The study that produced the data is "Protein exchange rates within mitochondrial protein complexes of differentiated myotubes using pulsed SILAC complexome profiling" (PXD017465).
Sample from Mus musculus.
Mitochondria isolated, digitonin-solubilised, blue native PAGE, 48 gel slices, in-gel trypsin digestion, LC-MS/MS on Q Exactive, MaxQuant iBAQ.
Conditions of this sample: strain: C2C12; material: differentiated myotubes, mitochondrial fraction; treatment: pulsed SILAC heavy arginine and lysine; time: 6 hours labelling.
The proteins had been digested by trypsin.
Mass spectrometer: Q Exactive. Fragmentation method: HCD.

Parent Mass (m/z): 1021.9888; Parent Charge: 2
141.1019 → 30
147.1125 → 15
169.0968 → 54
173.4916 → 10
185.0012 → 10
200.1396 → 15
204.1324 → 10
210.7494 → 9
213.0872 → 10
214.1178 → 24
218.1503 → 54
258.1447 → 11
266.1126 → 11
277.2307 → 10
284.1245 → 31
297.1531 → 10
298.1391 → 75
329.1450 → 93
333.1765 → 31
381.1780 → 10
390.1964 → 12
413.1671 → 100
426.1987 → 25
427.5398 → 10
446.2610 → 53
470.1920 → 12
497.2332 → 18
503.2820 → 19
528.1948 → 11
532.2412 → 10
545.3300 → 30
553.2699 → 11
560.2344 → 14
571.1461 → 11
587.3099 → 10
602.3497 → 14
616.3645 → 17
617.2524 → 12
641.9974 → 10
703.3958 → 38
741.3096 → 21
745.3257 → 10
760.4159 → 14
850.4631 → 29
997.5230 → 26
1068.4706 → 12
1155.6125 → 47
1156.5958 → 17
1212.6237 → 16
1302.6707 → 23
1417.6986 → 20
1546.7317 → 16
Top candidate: [+57.0215]-VGDPAEDFGTFFSAVIDAK
Est. probability: 0.70
Fragment matches: 141.1019 PA-28 internal, 147.1125 y1, 169.0968 PA internal, 200.1396 y2-18, 213.0872 DP internal, 214.1178 b2, 218.1503 y2, 258.1447 SAV internal, 284.1245 DPA internal, 298.1391 PAE internal, 329.1450 b3, 333.1765 y3, 413.1671 DPAE internal, 426.1987 b4, 446.2610 y4, 497.2332 b5, 545.3300 y5, 560.2344 PAEDF internal, 616.3645 y6, 617.2524 PAEDFG internal, 703.3958 y7, 741.3096 b7, 850.4631 y8, 997.5230 y9, 1155.6125 y11, 1302.6707 y12, 1417.6986 y13, 1546.7317 y14